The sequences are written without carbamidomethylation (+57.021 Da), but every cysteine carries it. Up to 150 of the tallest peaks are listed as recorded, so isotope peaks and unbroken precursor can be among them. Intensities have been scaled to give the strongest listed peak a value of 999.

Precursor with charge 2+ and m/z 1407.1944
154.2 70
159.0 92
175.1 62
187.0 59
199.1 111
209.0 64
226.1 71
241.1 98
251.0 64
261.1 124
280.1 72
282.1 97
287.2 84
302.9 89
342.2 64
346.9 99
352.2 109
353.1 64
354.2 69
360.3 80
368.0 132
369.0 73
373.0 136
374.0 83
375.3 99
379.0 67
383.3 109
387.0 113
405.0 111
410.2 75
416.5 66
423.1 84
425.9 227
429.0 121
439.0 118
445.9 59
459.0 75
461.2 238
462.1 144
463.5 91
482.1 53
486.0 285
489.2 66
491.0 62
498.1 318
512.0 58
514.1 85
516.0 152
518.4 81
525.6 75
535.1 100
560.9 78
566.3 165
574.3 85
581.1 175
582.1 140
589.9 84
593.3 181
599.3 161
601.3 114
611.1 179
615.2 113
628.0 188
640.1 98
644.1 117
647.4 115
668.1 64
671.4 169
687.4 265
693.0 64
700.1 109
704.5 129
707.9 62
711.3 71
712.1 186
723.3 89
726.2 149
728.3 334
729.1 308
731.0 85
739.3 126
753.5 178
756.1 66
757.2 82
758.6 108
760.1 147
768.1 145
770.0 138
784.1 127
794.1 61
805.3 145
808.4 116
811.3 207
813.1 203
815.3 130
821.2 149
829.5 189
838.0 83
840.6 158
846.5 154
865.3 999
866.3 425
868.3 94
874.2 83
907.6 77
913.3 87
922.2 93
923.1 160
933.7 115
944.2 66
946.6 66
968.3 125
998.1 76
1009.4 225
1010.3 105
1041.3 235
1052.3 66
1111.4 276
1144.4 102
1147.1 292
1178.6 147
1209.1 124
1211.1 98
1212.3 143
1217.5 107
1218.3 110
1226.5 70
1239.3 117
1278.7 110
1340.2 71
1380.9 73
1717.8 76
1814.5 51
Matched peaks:
175.1	y1 +R
302.9	y2 +Q
461.2	y4 +SA
574.3	y5 +L
671.4	y6 +P
768.1	y7 +P
865.3	y8 +P
922.2	y9 +G
1009.4	y10 +S
1239.3	y12 +ET
187.0	b2 +EG
516.0	b5 +LDT
728.3	b7 +IV
829.5	b8 +T
282.1	b3-H2O
498.1	b5-H2O
611.1	b6-H2O
711.3	b7-NH3
811.3	b8-H2O
159.0	a2
387.0	a4
601.3	a6
866.3	y8 13C
1010.3	y10 13C
First choice: EGLDTIVTQMLNQMETSGPPPLSAQR (high)
Calculated monoisotopic mass: 2812.3735 Da
Error: +0.3 ppm
Explained intensity: 27%
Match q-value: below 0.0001
Protein match: E3 ubiquitin-protein ligase Iruka (Iru, Q9VHI7)
Position in protein: 208-233
Precursor neutral mass: 2812.374 Da
Order taken from the database: E1-G2, L3-T5, I6-V7, Q9-M14, E15-T16, S23-A24

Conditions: The study's record names Drosophila melanogaster and Homo sapiens. Digestion: trypsin. The peptides were measured on Orbitrap Fusion. Low-resolution MS/MS; allow 0.5 m/z on fragment masses.